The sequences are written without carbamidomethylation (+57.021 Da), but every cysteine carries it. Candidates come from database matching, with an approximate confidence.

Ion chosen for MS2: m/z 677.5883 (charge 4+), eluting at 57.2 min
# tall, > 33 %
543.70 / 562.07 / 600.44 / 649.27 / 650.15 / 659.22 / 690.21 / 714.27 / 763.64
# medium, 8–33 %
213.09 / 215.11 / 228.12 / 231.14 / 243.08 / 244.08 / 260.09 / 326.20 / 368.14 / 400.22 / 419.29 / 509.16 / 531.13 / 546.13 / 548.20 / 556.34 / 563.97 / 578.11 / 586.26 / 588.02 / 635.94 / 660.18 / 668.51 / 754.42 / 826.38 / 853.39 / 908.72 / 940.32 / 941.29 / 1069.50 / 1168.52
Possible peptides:
1. RISDDHTFNIVQVLESYQCNIR [probable, 90%]
Calculated mass: 2706.3184 Da; Explained intensity: 45%; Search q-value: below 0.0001; From protein: Stress response protein YhaX (yhaX, O07539); Measured neutral mass: 2706.324 Da; Residues whose order the peaks leave open: R1-N9, C19-R22
Fragment annotation:
714.27  b12++
600.44  b10++
543.70  b9++
763.64  b13++
650.15  b11++
690.21  y5
562.07  y4
1069.50  y8
853.39  y6
940.32  y7
754.42  b13-H2O++

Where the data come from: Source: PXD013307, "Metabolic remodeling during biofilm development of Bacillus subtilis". Sample origin: Bacillus subtilis subsp. subtilis NCIB 3610 = ATCC 6051 = DSM 10. Recorded for this sample: strain: NCIB 3610; material: pellicle biofilm cells; time: 32 h. The peptides result from digestion with trypsin. Fragmentation by HCD. The fragment scans are low resolution (about ±0.5 m/z).